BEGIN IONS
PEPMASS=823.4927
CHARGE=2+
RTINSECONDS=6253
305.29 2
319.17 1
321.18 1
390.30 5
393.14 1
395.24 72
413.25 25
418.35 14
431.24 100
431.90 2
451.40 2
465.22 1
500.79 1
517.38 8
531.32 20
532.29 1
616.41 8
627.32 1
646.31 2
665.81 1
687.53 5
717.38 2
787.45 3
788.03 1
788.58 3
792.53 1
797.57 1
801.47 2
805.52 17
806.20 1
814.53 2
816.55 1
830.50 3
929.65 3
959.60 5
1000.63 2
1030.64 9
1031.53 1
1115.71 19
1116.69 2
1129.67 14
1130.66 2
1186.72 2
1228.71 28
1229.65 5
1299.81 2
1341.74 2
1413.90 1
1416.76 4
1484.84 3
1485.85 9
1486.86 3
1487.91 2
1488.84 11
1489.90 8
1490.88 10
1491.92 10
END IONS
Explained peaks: 531.32 = y5, 646.31 = y6 +D, 717.38 = y7 +A, 830.50 = y8 +L, 959.60 = y9 +E, 1030.64 = y10 +A, 1129.67 = y11 +V, 1228.71 = y12 +V, 418.35 = b1 +(tmtpro)-I, 517.38 = b2 +V, 616.41 = b3 +V, 687.53 = b4 +A, 816.55 = b5 +E, 929.65 = b6 +L, 1000.63 = b7 +A, 1115.71 = b8 +D, 1186.72 = b9 +A, 1299.81 = b10 +L, 390.30 = a1, 788.58 = a5, 814.53 = precursor-H2O++, 532.29 = y5 isotope, 1031.53 = y10 isotope, 1116.69 = b8 isotope, 1130.66 = y11 isotope, 1229.65 = y12 isotope
Call: (tmtpro)-IVVAELADALTAR
ID confidence: firm
Formula: C67[13C]7H129N17[15N]2O22
Calculated monoisotopic mass: 1644.9735 Da
Share of listed intensity explained: 36%
Bond coverage: 10 of 12
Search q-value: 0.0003
From protein: Deoxyguanosinetriphosphate triphosphohydrolase-like protein (KY5_2527c, A0A291Q7R7)
Protein positions: 378-390
Taxon: Streptomyces formicae
Stretches of unproven order: T11-R13

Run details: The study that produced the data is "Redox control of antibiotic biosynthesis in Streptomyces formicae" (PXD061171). Organism: Streptomyces formicae. The sample: material: whole-cell biomass; medium: SFM agar; time: 5 days growth. Enzyme: trypsin. Run on Orbitrap Eclipse, fragmented with CID. Fragment masses are of low resolution, good to about 0.5 m/z.